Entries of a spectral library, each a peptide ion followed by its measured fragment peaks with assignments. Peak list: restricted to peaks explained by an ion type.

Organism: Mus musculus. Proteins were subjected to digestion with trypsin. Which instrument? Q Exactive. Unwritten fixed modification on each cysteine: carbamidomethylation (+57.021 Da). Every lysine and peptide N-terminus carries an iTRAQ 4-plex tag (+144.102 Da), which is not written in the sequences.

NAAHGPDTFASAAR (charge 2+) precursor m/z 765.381
110.071 290 immonium H
145.109 343 intact tag
158.092 132 y1-NH3
175.119 767 y1
195.087 132 int HG
246.157 119 y2
259.152 400 b1
302.194 179 a2
317.194 104 y3
330.189 568 b2
373.232 303 a3
401.226 907 b3
404.197 113 b7++
445.716 90 b8-H2O++
510.291 245 a4
538.283 138 b4
622.332 95 y6
705.374 104 y7-H2O
723.378 776 y7
838.400 98 y8
935.459 425 y9
992.479 999 y10
1129.538 446 y11
1200.571 119 y12
1271.606 131 y13
Assignment confidence: 99%

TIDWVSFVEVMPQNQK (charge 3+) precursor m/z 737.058
102.055 39 immonium E
104.053 43 immonium M
120.081 530 immonium F
145.109 91 intact tag
159.092 70 immonium W
201.124 54 int ID-CO
207.113 49 int SF-CO
226.119 132 int PQ
229.118 123 int ID
235.108 50 int SF
246.157 51 b1
291.215 218 y1
340.162 41 int PQN
359.241 60 b2
371.204 46 y5-NH3++
379.717 192 y5++
401.262 49 y2-H2O
402.246 95 y2-NH3
419.273 108 y2
468.219 41 int PQNQ
474.268 591 b3
516.291 88 y3-NH3
533.317 326 y3
632.353 119 a4
644.349 102 y4-NH3
660.348 435 b4
741.405 106 b5-H2O
758.428 999 y5
759.422 564 b5
828.438 617 b6-H2O
846.448 300 b6
889.469 175 y6
965.524 38 a7
975.506 296 b7-H2O
988.540 54 y7
993.517 112 b7
1092.585 79 b8
1221.629 118 b9
Assignment confidence: 99%

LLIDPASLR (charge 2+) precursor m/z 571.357
145.108 135 intact tag
158.092 37 y1-NH3
169.097 17 int PA
173.128 15 int SL-CO
175.119 162 y1
201.123 15 int SL
230.198 50 a1
238.118 20 int PAS-H2O
256.129 49 int PAS
258.193 114 b1
271.176 17 y2-NH3
288.203 18 y2
358.209 16 y3-NH3
371.277 97 b2
456.366 18 a3
484.362 40 b3
525.314 28 y5-H2O
526.298 54 y5-NH3
543.325 999 y5
599.389 188 b4
658.348 50 y6
771.436 70 y7
884.521 131 y8
Assignment confidence: 99%